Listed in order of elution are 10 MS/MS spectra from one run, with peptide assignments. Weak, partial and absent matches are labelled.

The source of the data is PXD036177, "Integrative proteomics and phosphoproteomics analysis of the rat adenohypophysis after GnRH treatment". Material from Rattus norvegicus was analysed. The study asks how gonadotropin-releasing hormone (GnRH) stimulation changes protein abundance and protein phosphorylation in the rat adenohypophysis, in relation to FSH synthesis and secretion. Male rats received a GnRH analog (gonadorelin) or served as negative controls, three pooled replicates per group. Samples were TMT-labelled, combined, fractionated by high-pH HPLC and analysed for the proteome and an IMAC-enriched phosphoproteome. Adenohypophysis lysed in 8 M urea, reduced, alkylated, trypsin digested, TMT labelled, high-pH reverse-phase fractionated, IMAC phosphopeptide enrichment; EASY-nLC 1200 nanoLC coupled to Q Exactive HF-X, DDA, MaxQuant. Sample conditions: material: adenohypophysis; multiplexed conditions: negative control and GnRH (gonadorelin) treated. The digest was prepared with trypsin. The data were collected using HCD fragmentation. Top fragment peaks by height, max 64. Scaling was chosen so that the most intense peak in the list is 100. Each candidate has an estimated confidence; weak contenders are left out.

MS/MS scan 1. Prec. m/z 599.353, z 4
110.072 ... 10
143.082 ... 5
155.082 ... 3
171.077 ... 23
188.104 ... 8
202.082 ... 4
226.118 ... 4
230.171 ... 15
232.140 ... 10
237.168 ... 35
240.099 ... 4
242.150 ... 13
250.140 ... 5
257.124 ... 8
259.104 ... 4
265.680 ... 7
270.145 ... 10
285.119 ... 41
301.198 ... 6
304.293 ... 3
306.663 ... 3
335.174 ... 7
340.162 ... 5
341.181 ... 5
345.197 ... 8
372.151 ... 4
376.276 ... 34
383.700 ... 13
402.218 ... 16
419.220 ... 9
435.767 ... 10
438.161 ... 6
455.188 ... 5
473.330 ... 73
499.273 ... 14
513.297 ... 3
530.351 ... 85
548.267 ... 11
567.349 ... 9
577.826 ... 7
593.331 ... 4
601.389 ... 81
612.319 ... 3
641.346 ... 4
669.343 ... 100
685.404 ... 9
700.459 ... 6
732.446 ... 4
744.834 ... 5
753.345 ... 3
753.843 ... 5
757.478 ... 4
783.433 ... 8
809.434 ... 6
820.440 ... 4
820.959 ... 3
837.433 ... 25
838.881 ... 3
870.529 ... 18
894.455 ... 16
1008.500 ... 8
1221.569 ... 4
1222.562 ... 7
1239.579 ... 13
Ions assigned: 376.276 y1, 530.351 y3, 265.680 y3++, 601.389 y4, 301.198 y4++, 345.197 b1, 402.218 b2, 1222.562 b10, 226.118 int. APG, 230.171 intact tag
Candidate: [TMT6plex]-DGGGDYQSRGLVK[TMT6plex]APGK[TMT6plex] picked at isotope +2 (long shot, 35%)

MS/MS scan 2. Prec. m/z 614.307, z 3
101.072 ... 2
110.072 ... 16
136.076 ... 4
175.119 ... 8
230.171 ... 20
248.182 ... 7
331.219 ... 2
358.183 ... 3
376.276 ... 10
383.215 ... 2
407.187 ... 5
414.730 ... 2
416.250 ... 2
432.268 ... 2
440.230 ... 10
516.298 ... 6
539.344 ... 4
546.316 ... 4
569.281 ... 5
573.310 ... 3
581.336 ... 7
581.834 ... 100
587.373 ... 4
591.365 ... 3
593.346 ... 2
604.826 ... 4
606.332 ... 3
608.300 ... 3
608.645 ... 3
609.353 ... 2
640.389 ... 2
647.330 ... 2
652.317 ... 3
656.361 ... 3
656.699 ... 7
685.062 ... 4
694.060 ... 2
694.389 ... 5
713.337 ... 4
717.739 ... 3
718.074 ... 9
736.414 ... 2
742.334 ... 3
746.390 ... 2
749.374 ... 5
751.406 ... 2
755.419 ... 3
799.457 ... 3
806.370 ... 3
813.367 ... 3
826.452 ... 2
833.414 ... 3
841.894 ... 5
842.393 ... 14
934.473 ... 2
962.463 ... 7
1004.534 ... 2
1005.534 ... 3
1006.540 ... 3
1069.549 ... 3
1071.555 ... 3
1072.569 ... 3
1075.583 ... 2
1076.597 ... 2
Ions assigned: 376.276 y1, 591.365 y3, 440.230 y5++, 713.337 y10++, 416.250 b1, 746.390 b4, 833.414 b5, 962.463 b6, 934.473 a6, 608.300 precursor-H2O+++, 110.072 immonium H, 230.171 intact tag
Candidate: [TMT6plex]-WC[Carbamidomethyl]AVSEHENTK[TMT6plex], carrying a sodium ion in place of a proton (+21.982 Da) at an undetermined site (likely, 75%)

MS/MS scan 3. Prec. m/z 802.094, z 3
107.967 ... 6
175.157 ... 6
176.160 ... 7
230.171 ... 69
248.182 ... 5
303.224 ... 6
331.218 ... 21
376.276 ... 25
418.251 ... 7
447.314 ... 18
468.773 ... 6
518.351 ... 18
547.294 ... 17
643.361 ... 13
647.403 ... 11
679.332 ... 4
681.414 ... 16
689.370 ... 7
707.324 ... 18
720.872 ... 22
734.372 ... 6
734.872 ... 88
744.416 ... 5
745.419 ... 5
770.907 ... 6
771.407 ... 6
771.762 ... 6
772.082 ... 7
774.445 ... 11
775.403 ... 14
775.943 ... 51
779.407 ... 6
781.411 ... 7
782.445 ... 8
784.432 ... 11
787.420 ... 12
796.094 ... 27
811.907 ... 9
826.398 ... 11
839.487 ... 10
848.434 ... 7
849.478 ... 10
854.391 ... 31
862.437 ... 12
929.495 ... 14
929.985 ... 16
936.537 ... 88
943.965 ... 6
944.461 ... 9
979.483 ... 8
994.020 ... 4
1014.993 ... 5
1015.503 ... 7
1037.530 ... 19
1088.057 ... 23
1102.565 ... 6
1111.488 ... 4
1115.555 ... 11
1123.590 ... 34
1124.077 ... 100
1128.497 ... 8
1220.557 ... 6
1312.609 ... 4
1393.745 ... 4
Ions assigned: 376.276 y1, 447.314 y2, 518.351 y3, 681.414 y4, 839.487 y6, 936.537 y7, 468.773 y7++, 647.403 y8++, 775.943 y10++, 849.478 y11++, 929.495 y12++, 994.020 y13++, 1037.530 y14++, 331.218 b1, 418.251 b2, 547.294 b3, 707.324 b4, 854.391 b5, 1111.488 b7, 734.872 b8++, 811.907 b10++, 862.437 b11++, 943.965 b12++, 979.483 b13++, 1014.993 b14++, 303.224 a1, 679.332 a4, 826.398 a5, 796.094 precursor-H2O+++, 230.171 intact tag, 944.461 b12++ iso1, 1015.503 b14++ iso1
Candidate: [TMT6plex]-TSEC[Carbamidomethyl]FPC[Carbamidomethyl]K[TMT6plex]PGTYAAK[TMT6plex] (near certain, 99%)

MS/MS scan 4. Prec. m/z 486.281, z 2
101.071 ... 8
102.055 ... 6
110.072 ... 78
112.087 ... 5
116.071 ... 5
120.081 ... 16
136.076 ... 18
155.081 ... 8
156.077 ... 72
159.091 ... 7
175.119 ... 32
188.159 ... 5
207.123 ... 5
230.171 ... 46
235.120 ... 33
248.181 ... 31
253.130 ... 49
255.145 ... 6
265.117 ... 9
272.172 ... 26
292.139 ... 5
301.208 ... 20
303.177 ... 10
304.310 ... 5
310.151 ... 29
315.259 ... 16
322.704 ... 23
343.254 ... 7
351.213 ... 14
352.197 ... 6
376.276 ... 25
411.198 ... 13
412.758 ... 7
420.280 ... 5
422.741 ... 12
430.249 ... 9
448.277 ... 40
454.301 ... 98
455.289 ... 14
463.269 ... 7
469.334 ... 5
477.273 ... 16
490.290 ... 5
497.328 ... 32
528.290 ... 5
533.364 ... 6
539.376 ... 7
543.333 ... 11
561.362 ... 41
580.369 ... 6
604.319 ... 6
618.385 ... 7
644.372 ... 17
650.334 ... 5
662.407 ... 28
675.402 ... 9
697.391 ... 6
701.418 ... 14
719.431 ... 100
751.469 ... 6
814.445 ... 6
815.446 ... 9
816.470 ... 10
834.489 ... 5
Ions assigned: 156.077 y1, 253.130 y2, 310.151 y3, 411.198 y4, 301.208 b1, 448.277 b2, 561.362 b3, 662.407 b4, 719.431 b5, 235.120 y2-H2O, 292.139 y3-H2O, 701.418 b5-H2O, 420.280 a2, 533.364 a3, 477.273 precursor-H2O++, 155.081 int. GP, 110.072 immonium H, 120.081 immonium F, 230.171 intact tag
Candidate: [TMT6plex]-AFLTGPH (near certain, 99%)

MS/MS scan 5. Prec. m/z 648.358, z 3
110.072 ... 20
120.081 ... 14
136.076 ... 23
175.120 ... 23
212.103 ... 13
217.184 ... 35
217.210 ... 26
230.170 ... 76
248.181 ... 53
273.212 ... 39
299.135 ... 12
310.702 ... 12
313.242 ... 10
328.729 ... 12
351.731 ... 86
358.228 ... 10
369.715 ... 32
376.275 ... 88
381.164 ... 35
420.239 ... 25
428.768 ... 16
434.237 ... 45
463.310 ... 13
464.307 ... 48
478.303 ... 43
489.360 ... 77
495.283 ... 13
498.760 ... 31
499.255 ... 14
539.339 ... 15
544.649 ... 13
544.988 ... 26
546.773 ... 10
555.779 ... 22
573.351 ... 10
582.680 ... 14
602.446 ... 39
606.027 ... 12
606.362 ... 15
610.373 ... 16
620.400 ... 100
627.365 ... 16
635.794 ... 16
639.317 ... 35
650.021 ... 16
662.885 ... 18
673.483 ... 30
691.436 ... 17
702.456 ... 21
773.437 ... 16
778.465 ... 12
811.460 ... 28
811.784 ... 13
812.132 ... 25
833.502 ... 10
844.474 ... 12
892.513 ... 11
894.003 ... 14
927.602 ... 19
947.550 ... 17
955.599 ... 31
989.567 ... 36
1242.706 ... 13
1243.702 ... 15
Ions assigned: 376.275 y1, 489.360 y2, 602.446 y3, 673.483 y4, 947.550 y6, 381.164 b1, 369.715 b2++, 434.237 b3++, 498.760 b4++, 555.779 b5++, 635.794 b6++, 328.729 y4-NH3++, 773.437 y9-NH3++, 546.773 b5-H2O++, 230.170 intact tag
Candidate: [TMT6plex]-C[Trioxidation]K[TMT6plex]EENC[Carbamidomethyl]AILK[TMT6plex] (very likely, 90%)

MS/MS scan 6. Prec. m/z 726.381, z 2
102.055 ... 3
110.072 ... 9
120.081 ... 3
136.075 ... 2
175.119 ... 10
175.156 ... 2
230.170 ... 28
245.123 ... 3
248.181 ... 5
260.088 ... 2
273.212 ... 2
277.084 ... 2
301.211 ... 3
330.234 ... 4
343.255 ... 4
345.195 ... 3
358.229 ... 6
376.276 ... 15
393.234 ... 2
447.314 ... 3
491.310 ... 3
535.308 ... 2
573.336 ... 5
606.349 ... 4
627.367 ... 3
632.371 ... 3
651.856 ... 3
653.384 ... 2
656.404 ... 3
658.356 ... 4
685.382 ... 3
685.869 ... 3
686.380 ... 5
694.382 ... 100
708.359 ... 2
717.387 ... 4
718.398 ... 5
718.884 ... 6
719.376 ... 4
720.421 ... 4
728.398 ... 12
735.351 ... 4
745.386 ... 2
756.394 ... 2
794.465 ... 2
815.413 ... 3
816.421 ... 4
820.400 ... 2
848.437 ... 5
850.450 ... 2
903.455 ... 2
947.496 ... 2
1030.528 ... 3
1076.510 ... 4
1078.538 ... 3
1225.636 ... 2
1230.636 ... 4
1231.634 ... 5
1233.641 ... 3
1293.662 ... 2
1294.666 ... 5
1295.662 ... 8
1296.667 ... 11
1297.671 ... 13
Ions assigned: 175.119 y1, 632.371 y6, 947.496 y8, 358.229 b1, 245.123 y2-NH3, 1030.528 y9-CH4SO, 1076.510 y9-H2O, 330.234 a1, 694.382 precursor-CH4SO++, 102.055 immonium E, 230.170 intact tag
Candidate: [TMT6plex]-QM[Oxidation]WELSAVSR (toss-up, 60%)

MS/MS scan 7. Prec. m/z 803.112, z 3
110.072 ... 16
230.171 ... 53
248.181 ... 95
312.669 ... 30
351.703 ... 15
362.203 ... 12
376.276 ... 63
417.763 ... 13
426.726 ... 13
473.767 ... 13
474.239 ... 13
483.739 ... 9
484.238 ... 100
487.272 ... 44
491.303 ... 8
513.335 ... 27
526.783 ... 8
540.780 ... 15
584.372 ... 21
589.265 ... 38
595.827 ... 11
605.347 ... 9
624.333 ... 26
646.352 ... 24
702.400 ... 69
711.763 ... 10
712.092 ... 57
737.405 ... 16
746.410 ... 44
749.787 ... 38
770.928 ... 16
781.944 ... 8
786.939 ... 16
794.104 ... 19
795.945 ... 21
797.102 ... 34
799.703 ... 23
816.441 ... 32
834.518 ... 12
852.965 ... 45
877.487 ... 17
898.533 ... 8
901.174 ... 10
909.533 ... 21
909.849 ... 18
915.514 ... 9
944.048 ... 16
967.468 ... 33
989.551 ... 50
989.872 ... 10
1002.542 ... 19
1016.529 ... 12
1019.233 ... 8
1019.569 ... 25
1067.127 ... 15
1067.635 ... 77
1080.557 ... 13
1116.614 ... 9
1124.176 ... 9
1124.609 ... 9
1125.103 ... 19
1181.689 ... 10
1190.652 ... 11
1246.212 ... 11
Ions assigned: 376.276 y1, 491.303 y2, 605.347 y3, 702.400 y4, 351.703 y4++, 816.441 y5, 915.514 y6, 1002.542 y7, 909.533 y12++, 474.239 b2, 589.265 b3, 473.767 b4++, 1190.652 b6, 595.827 b6++, 646.352 b7++, 746.410 b9++, 795.945 b10++, 852.965 b11++, 737.405 b9-H2O++, 786.939 b10-H2O++, 797.102 precursor-NH3+++, 230.171 intact tag
Candidate: [TMT6plex]-EDDK[TMT6plex]PFTISVNPNDK[TMT6plex] picked at isotope +1 (near certain, 99%)

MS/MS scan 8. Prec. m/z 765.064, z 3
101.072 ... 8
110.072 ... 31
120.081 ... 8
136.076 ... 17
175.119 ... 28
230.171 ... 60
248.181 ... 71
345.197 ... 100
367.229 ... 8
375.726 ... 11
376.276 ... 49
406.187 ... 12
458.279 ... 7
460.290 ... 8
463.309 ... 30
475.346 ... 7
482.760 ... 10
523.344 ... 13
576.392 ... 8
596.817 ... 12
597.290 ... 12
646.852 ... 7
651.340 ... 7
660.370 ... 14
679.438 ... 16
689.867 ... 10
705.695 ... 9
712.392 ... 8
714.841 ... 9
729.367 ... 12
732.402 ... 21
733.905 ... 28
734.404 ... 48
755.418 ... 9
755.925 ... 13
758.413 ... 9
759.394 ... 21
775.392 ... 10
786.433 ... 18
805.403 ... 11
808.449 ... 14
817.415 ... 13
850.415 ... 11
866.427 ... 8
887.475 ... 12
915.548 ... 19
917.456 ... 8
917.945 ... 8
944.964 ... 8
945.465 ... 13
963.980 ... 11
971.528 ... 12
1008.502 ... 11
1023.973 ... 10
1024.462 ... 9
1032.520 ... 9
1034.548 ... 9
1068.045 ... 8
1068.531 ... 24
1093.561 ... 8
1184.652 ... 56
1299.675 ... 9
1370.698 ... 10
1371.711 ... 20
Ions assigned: 175.119 y1, 460.290 y4, 660.370 y6, 775.392 y7, 963.980 y17++, 367.229 b1, 375.726 b5++, 817.415 b12++, 917.456 b14++, 759.394 precursor-NH3+++, 101.072 immonium Q, 110.072 immonium H, 136.076 immonium Y, 230.171 intact tag
Candidate: [TMT6plex]-HAVVNLINYQDDAELATR and a sodium ion in place of a proton (+21.982 Da), position not fixed by the fragments (long shot, 35%)

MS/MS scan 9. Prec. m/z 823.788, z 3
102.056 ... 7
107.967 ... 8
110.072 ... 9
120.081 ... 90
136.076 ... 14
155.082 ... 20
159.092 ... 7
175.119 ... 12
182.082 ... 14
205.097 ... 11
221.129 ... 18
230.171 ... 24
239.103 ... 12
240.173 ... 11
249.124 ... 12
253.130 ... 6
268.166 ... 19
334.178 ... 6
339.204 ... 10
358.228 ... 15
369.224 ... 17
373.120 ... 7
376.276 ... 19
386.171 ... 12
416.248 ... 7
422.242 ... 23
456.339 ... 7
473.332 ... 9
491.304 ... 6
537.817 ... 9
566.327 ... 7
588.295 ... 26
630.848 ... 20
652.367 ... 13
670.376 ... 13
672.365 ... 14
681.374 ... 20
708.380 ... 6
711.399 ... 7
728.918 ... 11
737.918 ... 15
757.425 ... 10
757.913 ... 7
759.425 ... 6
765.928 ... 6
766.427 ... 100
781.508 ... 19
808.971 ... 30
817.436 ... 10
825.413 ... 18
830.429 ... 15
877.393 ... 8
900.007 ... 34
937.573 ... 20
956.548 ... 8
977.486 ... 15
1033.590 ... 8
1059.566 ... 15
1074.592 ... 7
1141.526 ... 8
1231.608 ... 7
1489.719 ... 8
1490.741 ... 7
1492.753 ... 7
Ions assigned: 182.082 y1, 239.103 y2, 386.171 y3, 825.413 y8, 358.228 b1, 711.399 b4, 937.573 b6, 537.817 b7++, 566.327 b8++, 630.848 b9++, 681.374 b10++, 737.918 b11++, 766.427 b12++, 900.007 b15++, 956.548 b16++, 672.365 b10-H2O++, 757.425 b12-H2O++, 757.913 b12-NH3++, 1033.590 b18-H2O++, 155.082 int. PG, 205.097 int. FG, 221.129 int. TF-CO, 249.124 int. TF, 268.166 int. GLP, 339.204 int. PGLA, 102.056 immonium E, 110.072 immonium H, 120.081 immonium F, 136.076 immonium Y, 230.171 intact tag
Candidate: [TMT6plex]-QPQQIIHGETLGLPGLATFGY (near certain, 99%)

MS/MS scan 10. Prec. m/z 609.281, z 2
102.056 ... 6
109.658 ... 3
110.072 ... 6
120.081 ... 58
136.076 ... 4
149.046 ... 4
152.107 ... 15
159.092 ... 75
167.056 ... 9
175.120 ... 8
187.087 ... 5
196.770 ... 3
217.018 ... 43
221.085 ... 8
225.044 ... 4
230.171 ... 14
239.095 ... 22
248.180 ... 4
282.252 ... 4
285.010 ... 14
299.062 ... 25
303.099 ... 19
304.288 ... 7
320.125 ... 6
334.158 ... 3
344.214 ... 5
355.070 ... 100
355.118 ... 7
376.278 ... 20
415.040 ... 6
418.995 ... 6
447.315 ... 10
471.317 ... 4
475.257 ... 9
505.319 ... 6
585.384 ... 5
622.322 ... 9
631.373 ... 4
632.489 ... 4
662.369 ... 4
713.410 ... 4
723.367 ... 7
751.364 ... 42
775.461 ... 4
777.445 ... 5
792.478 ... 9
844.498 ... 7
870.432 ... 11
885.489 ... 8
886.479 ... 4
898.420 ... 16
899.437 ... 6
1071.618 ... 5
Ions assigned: 320.125 y2, 344.214 b1, 475.257 b2, 622.322 b3, 751.364 b4, 723.367 a4, 102.056 immonium E, 120.081 immonium F, 159.092 immonium W, 230.171 intact tag
Candidate: [TMT6plex]-NMFEFWD (toss-up, 45%)